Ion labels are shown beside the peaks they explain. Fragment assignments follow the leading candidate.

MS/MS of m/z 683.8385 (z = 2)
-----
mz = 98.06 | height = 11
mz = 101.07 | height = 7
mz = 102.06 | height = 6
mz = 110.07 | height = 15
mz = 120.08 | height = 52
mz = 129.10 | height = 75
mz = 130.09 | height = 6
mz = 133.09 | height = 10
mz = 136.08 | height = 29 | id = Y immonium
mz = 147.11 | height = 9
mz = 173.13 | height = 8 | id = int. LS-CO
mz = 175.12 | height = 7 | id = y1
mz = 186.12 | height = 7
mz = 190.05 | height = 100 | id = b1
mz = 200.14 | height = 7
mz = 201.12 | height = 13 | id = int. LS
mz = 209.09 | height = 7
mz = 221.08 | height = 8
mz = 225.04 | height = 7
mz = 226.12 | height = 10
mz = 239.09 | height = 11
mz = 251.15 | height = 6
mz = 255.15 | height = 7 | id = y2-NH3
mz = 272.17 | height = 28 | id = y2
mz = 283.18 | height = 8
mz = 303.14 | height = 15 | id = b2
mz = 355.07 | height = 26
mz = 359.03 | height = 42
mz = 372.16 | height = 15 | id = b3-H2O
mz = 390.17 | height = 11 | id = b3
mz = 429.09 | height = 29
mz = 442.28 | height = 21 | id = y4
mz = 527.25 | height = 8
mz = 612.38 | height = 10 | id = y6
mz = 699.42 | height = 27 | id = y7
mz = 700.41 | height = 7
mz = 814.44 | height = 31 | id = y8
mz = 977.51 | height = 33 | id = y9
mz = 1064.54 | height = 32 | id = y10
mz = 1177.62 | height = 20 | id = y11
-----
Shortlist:
- (ac)-M(ox)LSYDSGIGLPR | firm
Modifications: acetylation on the N-terminus and oxidation on M1
Chemical formula: C59H95N15O20S
Monoisotopic mass: 1365.6599 Da
Share of listed intensity explained: 52%
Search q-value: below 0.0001
Source protein: Ataxin 2-like (Atxn2l, Q3TGG2)
Position in protein: 1-12
Taxon: Mus musculus
Order taken from the database: G7-I8, G9-L10

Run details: Source species: Mus musculus. Experimental condition: strain: NRAS-mutated mouse melanoma cells; material: cultured melanoma cells; medium: HAM F-12 with 10% fetal bovine serum; extract: anti-ARAF immunoprecipitation, on-bead tryptic digest. Protein cleavage by trypsin. Instrument = Q Exactive HF-X; fragmentation = HCD.